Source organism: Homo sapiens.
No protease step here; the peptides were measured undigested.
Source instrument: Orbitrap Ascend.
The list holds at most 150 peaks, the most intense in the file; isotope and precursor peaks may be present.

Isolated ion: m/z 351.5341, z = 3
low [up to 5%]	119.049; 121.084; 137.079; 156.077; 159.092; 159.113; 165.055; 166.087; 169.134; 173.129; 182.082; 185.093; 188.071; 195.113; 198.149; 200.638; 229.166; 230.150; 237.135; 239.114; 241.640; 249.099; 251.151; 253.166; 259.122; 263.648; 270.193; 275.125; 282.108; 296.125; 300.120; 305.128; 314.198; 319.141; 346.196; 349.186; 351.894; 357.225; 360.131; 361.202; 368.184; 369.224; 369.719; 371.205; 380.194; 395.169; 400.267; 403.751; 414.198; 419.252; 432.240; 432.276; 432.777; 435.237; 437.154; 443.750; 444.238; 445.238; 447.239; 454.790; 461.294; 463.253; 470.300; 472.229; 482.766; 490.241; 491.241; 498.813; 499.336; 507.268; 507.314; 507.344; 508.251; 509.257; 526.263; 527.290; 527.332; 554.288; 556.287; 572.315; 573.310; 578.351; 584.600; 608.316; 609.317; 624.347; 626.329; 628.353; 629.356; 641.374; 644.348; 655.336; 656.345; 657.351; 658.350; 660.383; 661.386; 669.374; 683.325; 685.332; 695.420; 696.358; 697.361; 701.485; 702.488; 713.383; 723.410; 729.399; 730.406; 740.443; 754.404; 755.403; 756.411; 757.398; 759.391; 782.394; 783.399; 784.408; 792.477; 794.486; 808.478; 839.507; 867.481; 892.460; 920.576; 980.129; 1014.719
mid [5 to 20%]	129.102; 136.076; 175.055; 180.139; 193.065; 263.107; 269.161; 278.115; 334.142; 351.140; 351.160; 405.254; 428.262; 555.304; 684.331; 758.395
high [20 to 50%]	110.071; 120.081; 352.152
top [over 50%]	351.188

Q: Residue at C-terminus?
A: L/I = leucine or isoleucine.

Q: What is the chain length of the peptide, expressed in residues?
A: 9 amino acid residues.

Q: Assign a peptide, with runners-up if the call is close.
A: IRSAVEQHL
Match probability: 98%

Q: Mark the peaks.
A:
110.07  immonium H
251.15  y2-H2O
253.17  b2-NH3
269.16  y2
270.19  b2
357.23  b3
380.19  y3-NH3
400.27  a4
428.26  b4
499.34  a5
508.25  y4-H2O
509.26  y4-H2O isotope
526.26  y4
527.33  b5
783.40  y7
784.41  y7 isotope

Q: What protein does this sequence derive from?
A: Protein FAM13A (FAM13A, O94988), residues 370 to 378.

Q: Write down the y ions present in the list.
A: y2, y4 and y7.

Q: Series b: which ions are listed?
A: b2, b3, b4 and b5.